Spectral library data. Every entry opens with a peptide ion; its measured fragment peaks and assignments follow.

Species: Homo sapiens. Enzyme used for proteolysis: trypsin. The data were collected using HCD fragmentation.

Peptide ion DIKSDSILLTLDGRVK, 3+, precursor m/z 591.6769
120.081 13
129.102 42 y1-H2O
136.076 9
187.144 16 int(LT-CO)
201.123 45 a2
215.139 10 int(LT)
229.118 7 b2
344.210 13 y6++
355.069 26
394.734 24 y7++
451.276 13 y8++
459.303 55 y4
474.301 7
509.971 9
512.320 12
513.261 10
515.638 9 y14+++
531.276 33
553.331 11 y15+++
574.330 71 y5
586.004 9 precursor-NH3+++
613.189 7
626.351 11
644.361 27
646.297 18 b6
660.371 8
687.413 56 y6
708.904 21 y13++
741.372 10 b7-H2O
757.443 11
759.387 48 b7
771.440 8 y7-NH3
772.950 22 y14++
773.447 33 y14++ iso1
788.461 100 y7
854.460 13 b8-H2O
872.469 34 b8
901.543 48 y8
902.559 23
1014.628 10 y9
Posterior probability: 99%

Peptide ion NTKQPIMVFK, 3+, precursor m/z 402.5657
120.082 28 immonium F
129.103 50 y1-H2O
130.087 16 y1-NH3
134.994 13
136.077 14
147.114 35 y1
166.967 6
175.120 11
181.049 18
183.151 27
185.116 21
188.104 10 a2
203.123 26 int(MV-CO)
216.099 9 b2
231.119 21 int(MV)
239.163 15
241.070 99
253.642 6
254.134 11 y4-NH3++
262.647 13 y4++
267.082 15
276.173 9 y2-H2O
285.157 9 b5++
294.183 98 y2
318.698 17
319.194 16 y5++
327.169 14 b3-NH3
327.703 11
344.197 18 b3
393.254 25 y3
405.563 6
454.243 20 b4-H2O
455.227 21 b4-NH3
472.255 60 b4
524.294 100 y4
552.281 13 b5-NH3
563.334 14
569.311 14 b5
637.378 10 y5
734.435 20 y6
Posterior probability: 99%

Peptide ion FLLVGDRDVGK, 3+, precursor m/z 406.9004
120.081 100 immonium F
129.103 10 y1-H2O
130.087 7 y1-NH3
136.076 7
147.113 8 y1
175.119 3
185.165 29 int(LV-CO)
186.124 3 y2-H2O
199.181 11 int(LL-CO)
204.135 12 y2
213.160 5 int(LV)
227.176 6 int(LL)
233.165 53 a2
249.159 3
261.160 13 b2
303.203 17 y3
373.694 9 y7++
423.227 24 y8++
444.186 5 int(GDRD)
479.770 31 y9++
536.307 10 y10++
543.252 11
552.276 2
574.332 6 y5
600.270 3
618.284 12
656.337 16
689.358 2 y6
699.346 6
717.354 7
727.411 3
728.370 7 y7-H2O
729.354 6 y7-NH3
746.379 67 y7
755.402 3
769.418 3
812.424 6
827.429 3
830.433 3
845.448 31 y8
Posterior probability: 99%

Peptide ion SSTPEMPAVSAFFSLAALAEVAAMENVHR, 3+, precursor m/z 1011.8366
227.103 53 int(PE)
244.129 16
258.109 13 b3-H2O
310.140 13 int(TPE-H2O)
312.178 11 y2
328.151 8 int(TPE)
358.143 36 int(PEM)
484.205 10 b5-H2O
502.216 14 b5
525.291 12 y4
573.303 9 int(PAVSAF)
597.234 17
615.243 20 b6-H2O
625.300 13 int(PEMPAV)
633.255 11 b6
654.332 15 y5
674.835 10
710.352 8
785.374 24 y6
856.411 43 y7
920.464 15
927.447 57 y8
930.396 11
990.619 8
990.868 9
991.526 12
1026.515 31 y9
1062.564 10
1067.542 19 y20++
1155.559 46 y10
1201.122 100 y23++
1226.596 69 y11
1266.645 11 y24++
1339.681 36 y12
1379.691 15 y26++
1410.718 36 y13
1481.757 31 y14
1594.844 11 y15
1681.872 17 y16
1828.946 14 y17
Posterior probability: 99%